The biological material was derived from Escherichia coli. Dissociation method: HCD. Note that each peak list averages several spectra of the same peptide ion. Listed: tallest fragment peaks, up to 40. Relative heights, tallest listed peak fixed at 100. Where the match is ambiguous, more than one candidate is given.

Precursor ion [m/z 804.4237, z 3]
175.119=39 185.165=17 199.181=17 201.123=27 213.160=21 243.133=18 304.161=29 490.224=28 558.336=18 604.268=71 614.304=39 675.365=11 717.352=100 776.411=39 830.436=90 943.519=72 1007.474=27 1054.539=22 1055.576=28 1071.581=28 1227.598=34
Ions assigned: 175.119 y1 +R, 304.161 y2 +E, 490.224 y4 +GE, 604.268 y5 +N, 717.352 y6 +L, 830.436 y7 +L, 943.519 y8 +L, 1071.581 y9 +Q, 1227.598 b10, 614.304 b10(2+), 243.133 int EL
Rank 1: KAELHEQYIDIQLLLNGEER (confidence 0.90)
Elemental formula: C106H171N29O35
Theoretical neutral mass: 2410.2492 Da
Explained intensity: 71%
Backbone bonds with an ion: 9 of 19
From protein: N-acetylneuraminate anomerase NanQ (nanQ, P45424)
Location: 61-80
Taxon: Escherichia coli
Order taken from the database: K1-D10, G17-E18